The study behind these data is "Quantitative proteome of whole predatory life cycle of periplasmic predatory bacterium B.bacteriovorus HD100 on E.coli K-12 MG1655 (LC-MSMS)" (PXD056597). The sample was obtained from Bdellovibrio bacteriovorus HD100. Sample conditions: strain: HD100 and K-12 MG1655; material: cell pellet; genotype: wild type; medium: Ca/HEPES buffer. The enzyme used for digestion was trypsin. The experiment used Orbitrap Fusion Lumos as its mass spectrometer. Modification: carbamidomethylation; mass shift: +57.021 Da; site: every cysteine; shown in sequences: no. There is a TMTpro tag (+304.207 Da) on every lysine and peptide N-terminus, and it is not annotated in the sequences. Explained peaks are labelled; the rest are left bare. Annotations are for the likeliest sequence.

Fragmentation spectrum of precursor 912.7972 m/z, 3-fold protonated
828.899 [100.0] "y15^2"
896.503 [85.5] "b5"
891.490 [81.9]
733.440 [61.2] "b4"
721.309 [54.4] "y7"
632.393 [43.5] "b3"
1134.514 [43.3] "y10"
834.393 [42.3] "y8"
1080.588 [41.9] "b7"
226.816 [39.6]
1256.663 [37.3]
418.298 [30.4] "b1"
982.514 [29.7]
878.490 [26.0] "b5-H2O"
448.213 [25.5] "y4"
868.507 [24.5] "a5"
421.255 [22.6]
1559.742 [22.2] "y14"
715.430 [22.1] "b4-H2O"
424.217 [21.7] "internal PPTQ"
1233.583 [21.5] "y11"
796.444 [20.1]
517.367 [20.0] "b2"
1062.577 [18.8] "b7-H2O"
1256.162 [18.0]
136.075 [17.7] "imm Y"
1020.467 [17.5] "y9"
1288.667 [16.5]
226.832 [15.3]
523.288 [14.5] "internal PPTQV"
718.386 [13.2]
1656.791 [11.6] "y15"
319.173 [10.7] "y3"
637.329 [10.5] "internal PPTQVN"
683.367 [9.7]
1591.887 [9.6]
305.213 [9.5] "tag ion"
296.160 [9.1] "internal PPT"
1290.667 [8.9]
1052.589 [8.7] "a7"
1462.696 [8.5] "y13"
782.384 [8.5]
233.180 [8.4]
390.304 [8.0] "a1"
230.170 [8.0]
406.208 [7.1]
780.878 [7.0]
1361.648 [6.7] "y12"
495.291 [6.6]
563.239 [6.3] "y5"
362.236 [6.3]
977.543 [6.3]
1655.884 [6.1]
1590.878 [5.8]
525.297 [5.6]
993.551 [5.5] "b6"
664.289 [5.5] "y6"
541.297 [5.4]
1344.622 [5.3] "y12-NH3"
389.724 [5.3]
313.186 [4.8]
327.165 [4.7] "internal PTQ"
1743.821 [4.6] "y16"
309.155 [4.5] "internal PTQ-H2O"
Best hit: LVDTYPSPPTQVNWLGTDESGR 0.99
Formula: C115[13C]7H187N29[15N]2O40
Explained intensity: 68%
Bond coverage: 19 of 21
Organism: Bdellovibrio bacteriovorus
Measured neutral mass: 2735.370 Da